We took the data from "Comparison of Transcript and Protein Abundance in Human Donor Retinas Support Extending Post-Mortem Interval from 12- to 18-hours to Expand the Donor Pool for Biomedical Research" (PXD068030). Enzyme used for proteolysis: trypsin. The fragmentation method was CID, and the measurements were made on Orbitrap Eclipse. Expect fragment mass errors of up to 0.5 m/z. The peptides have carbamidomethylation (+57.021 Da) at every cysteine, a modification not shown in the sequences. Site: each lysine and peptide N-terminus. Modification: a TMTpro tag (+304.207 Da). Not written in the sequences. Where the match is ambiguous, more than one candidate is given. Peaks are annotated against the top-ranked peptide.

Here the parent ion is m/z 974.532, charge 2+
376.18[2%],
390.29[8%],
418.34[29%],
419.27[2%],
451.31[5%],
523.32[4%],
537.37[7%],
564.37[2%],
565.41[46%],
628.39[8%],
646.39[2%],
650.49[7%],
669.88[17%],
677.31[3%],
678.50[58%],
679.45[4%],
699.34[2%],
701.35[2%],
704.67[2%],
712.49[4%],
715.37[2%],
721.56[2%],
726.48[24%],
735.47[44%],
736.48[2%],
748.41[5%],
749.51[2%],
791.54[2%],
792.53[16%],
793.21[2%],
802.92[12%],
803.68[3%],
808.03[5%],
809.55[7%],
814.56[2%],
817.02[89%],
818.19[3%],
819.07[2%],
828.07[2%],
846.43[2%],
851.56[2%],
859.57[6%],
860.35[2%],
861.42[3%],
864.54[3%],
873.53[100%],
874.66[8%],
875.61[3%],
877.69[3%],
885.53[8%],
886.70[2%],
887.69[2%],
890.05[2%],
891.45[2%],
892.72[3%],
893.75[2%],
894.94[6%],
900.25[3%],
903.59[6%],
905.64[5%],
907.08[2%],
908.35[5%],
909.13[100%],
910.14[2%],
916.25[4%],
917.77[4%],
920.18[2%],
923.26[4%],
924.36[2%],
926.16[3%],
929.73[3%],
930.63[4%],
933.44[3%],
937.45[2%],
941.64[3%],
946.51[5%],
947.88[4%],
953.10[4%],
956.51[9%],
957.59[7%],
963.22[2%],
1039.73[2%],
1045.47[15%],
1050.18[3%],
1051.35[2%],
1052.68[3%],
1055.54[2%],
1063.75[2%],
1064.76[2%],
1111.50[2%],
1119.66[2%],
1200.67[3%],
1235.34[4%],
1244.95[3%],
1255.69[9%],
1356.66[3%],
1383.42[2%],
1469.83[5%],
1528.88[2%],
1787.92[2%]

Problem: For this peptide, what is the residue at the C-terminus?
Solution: Leucine or isoleucine (L/I).

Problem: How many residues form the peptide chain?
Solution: 15 residues in total.

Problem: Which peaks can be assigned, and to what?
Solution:
b10-H2O²⁺ 669.88
b11-H2O²⁺ 726.48
b11²⁺ 735.47
b5 748.41
b5+i 749.51
b12²⁺ 817.02
b13²⁺ 873.53
b6 885.53
b6+i 886.70
y8 903.59
b14²⁺ 909.13
b7 1045.47
y9 1063.75
y9+i 1064.76
y10 1200.67
b9 1255.69
b10 1356.66
b11 1469.83

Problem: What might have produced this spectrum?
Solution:
* ALGSDHCPITLYLAL, 99%